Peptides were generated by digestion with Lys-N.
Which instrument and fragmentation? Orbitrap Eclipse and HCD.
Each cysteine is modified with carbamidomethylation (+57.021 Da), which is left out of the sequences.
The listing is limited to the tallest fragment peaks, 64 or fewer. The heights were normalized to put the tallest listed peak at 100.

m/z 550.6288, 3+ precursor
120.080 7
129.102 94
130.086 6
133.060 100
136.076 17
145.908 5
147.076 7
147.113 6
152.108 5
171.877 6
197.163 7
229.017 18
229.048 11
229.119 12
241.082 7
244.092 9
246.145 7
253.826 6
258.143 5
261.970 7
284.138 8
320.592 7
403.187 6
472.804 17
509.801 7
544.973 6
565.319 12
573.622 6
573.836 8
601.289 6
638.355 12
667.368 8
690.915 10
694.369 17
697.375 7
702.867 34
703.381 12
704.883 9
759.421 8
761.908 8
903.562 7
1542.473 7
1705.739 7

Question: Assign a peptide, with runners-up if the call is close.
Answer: KIKEKYIDQEELN
ID confidence: 0.99

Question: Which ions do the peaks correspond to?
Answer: 133.060 = y1, 136.076 = Imm-Y, 229.119 = y2-NH3, 244.092 = int. DQ, 246.145 = y2, 258.143 = int. KE, 509.801 = b8 2+, 565.319 = b9-NH3 2+, 573.836 = b9 2+, 638.355 = b10 2+, 694.369 = b11-NH3 2+, 702.867 = b11 2+, 759.421 = b12 2+, 903.562 = b7

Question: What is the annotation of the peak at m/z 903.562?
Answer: m/z 903.562 is labelled b7, which refers to the first 7 residues (KIKEKYI), charge 1+.

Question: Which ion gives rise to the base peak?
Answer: Peak at m/z 133.060, assigned y1: the last residue (N), charge 1+.

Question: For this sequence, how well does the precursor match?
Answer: Since the calculated m/z is 550.6297, the error works out to -1.6 ppm.

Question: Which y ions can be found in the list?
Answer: y1 and y2.